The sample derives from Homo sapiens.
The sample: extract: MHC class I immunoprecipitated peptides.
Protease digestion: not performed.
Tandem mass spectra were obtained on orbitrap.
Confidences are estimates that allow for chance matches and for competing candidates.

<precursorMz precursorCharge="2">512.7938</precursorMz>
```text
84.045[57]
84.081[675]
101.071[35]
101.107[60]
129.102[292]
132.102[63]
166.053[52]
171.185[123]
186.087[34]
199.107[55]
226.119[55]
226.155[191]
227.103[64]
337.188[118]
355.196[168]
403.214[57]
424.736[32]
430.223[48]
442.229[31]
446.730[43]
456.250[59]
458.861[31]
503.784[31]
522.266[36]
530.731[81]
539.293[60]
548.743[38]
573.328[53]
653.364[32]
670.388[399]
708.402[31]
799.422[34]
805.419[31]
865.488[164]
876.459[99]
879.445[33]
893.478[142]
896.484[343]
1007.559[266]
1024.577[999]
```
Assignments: y1 +L at 132.102, y5 at 573.328, y6 +P at 670.388, y7 +E at 799.422, y8 +P at 896.484, b2 +KP at 226.155, b3 +E at 355.196, b6 +PKQ at 708.402, b8 +NA at 893.478, y6-17 at 653.364, y8-17 at 879.445, b3-18 at 337.188, b7-17 at 805.419, b7-17(2+) at 403.214, b8-17 at 876.459, a1 at 101.107, a8 at 865.488, precursor-18(2+) at 503.784, precursor at 1024.577, PKQNA internal at 539.293, imm. E-18 at 84.045, imm. K-17 at 84.081, imm. Q at 101.071
Candidate sequences:
1. KPEPKQNAL (prob. 99%)
Calculated monoisotopic mass: 1023.5713 Da
Explained intensity: 74%
Cleavages seen: 6 of 8
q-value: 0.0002
Precursor neutral mass: 1023.573 Da